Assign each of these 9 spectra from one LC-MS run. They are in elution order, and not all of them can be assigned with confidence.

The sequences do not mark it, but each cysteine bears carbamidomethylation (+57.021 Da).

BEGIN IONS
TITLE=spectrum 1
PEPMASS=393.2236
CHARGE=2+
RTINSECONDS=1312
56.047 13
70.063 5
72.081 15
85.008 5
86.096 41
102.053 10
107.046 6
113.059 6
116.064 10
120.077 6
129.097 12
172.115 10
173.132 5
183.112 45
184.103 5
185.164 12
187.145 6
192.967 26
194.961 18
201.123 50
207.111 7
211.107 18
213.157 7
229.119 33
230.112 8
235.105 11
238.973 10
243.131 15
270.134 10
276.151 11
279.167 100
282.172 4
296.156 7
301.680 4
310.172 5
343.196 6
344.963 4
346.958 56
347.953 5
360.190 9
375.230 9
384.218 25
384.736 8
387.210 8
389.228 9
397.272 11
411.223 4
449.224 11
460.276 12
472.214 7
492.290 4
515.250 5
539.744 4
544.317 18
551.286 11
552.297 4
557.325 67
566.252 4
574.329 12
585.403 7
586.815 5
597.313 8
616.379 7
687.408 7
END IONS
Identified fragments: -
Rank 1: no peptide assigned

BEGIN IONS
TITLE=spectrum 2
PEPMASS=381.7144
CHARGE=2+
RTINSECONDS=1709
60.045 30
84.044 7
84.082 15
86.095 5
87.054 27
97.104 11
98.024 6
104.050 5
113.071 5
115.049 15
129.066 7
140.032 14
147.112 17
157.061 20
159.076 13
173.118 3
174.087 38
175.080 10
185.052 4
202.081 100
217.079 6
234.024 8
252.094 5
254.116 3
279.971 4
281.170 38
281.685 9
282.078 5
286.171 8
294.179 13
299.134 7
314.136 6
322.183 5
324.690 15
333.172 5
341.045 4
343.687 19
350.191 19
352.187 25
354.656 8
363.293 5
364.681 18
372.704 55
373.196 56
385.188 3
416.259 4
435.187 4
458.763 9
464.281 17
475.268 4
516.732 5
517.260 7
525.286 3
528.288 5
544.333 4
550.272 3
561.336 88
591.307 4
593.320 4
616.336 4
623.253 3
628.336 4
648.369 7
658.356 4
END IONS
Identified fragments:
147.112 y1
294.179 y2
464.281 y4
561.336 y5
281.170 y5²⁺
648.369 y6
324.690 y6²⁺
202.081 b2
299.134 b3
185.052 b2-NH3
87.054 a1
174.087 a2
372.704 p-H2O²⁺
373.196 p-NH3²⁺
60.045 Imm-S
84.082 Imm-K-NH3
86.095 Imm-L/I
Rank 1: NSPGLFK - 40%; something else - 60%

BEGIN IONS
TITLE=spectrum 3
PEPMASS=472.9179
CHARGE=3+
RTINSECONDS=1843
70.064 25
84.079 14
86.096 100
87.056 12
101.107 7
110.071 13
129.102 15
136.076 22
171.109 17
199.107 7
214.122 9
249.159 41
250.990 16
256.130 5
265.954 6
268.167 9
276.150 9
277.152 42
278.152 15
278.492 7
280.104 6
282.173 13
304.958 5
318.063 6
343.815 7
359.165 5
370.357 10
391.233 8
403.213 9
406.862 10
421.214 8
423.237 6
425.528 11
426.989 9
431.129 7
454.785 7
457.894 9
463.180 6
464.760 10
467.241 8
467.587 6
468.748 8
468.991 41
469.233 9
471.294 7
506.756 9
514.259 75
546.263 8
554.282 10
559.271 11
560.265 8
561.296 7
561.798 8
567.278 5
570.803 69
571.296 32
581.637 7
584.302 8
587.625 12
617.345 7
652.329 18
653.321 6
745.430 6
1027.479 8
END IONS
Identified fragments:
276.150 y2
559.271 y5
514.259 y9²⁺
570.803 y10²⁺
652.329 y11²⁺
277.152 b2
571.296 b10²⁺
129.102 y1-H2O
561.798 y10-H2O²⁺
249.159 a2
467.241 p-NH3³⁺
70.064 Imm-P
86.096 Imm-L/I
87.056 Imm-N
101.107 Imm-K
136.076 Imm-Y
Rank 1: IYLPEKNPGEEK - 90%

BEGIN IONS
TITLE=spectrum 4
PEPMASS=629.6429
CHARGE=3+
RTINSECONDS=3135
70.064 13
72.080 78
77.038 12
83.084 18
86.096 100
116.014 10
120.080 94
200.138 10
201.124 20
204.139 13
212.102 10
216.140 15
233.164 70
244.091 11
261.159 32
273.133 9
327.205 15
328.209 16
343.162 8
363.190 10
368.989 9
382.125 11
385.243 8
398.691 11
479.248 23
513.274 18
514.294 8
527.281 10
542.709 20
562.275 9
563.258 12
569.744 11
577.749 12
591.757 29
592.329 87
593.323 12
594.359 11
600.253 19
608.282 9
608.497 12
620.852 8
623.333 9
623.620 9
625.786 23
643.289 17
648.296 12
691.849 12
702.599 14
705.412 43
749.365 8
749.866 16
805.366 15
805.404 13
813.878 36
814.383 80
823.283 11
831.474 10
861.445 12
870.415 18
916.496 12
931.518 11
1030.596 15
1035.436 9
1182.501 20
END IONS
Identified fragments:
479.248 y5
592.329 y6
705.412 y7
691.849 y14²⁺
749.365 y15²⁺
813.878 y16²⁺
870.415 y17²⁺
261.159 b2
1182.501 b11
591.757 b11²⁺
648.296 b12²⁺
805.366 y16-NH3²⁺
233.164 a2
201.124 int. LS
212.102 int. PGG
70.064 Imm-P
72.080 Imm-V
86.096 Imm-L/I
120.080 Imm-F
Rank 1: FLEDHPGGDDVLLSSTGK - 90%

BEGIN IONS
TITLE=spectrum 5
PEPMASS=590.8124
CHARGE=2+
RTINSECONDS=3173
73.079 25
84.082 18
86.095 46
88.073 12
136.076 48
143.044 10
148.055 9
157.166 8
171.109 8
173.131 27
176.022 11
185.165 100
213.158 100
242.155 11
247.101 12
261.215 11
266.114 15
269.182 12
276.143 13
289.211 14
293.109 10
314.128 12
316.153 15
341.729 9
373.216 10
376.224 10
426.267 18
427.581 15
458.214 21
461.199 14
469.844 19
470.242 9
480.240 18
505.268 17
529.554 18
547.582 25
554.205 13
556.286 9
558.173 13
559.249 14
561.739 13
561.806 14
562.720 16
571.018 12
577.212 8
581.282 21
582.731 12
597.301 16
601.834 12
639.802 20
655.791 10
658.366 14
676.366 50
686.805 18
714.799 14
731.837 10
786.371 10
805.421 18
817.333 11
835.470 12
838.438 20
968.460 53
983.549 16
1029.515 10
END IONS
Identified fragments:
480.240 y4
676.366 y6
805.421 y7
968.460 y8
213.158 b2
376.224 b3
505.268 b4
658.366 y6-H2O
185.165 a2
84.082 Imm-K-NH3
86.095 Imm-L/I
136.076 Imm-Y
Rank 1: LVYEPVGFEK - 85%; something else - 15%

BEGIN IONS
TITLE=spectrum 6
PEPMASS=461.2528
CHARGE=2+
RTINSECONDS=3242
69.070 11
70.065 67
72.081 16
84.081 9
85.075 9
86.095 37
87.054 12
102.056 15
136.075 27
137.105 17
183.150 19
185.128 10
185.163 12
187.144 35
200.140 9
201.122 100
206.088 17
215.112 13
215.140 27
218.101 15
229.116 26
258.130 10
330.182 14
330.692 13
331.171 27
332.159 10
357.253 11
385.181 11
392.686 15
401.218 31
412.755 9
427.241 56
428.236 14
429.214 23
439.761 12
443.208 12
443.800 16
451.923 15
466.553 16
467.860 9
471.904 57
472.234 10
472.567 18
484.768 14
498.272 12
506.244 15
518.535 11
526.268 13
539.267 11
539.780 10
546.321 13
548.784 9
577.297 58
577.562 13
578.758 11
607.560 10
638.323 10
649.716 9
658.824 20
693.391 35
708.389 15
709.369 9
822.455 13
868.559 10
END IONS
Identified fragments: -
Rank 1: not identified

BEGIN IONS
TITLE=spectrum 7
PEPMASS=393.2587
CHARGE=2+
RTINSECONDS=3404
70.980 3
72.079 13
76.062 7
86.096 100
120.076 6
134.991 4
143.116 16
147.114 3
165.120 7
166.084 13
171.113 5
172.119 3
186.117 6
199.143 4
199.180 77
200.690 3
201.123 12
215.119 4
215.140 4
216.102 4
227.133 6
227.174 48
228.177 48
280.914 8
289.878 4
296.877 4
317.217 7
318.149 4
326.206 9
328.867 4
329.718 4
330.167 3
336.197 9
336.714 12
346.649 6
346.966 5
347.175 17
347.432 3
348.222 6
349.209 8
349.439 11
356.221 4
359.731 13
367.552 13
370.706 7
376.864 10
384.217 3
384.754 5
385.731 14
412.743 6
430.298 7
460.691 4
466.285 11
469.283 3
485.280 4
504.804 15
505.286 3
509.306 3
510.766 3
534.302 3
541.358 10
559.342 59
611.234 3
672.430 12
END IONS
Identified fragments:
147.114 y1
317.217 y3
430.298 y4
559.342 y5
672.430 y6
336.714 y6²⁺
227.174 b2
356.221 b3
199.180 a2
384.754 p-NH3²⁺
143.116 int. AV-CO
171.113 int. AV
72.079 Imm-V
86.096 Imm-L/I
Rank 1: ILELAVK - 30%; something else - 70%

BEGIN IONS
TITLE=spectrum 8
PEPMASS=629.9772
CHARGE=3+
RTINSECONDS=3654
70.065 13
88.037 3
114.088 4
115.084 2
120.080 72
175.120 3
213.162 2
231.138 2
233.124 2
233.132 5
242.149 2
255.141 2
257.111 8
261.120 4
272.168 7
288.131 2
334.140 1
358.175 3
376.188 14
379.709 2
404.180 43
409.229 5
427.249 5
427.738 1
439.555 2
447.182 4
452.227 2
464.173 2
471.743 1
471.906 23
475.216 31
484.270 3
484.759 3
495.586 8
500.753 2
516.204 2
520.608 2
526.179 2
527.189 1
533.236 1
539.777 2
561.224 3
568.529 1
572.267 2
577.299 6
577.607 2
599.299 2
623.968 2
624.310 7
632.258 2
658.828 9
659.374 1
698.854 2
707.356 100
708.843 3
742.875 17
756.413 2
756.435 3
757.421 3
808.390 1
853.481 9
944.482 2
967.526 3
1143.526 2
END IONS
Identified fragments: -
Rank 1: not identified

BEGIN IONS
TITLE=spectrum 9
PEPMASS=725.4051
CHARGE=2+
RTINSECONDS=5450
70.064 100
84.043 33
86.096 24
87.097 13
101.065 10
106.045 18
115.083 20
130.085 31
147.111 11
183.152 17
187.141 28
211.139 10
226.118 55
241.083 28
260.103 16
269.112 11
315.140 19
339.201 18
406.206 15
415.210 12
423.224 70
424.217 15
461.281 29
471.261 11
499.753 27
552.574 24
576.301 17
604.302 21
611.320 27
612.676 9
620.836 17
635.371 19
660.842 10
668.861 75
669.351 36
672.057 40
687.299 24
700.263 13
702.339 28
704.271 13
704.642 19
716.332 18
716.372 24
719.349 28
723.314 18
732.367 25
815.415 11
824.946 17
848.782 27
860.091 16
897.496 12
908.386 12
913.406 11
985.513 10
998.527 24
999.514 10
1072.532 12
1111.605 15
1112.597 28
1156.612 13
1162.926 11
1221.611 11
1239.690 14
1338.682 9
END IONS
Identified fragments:
147.111 y1
423.224 y3
635.371 y5
998.527 y8
1111.605 y9
668.861 y11²⁺
339.201 b3
815.415 b7
130.085 y1-NH3
611.320 y10-H2O²⁺
183.152 a2
702.339 int. PQLTFD
70.064 Imm-P
84.043 Imm-E-H2O
86.096 Imm-L/I
Rank 1: IPQLTFDLVFEK - 99%

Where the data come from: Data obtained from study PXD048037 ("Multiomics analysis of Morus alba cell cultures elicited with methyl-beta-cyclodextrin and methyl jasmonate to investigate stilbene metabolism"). This one is from Morus alba. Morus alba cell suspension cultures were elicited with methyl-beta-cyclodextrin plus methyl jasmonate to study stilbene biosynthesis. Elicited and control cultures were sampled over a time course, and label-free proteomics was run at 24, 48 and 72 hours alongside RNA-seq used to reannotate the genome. Recorded for this sample: material: suspension culture cells; extract: total protein, phenol extraction, tryptic digest; time: 48 h. The proteins underwent trypsin digestion. Measured on 6550 iFunnel Q-TOF LC/MS (CID).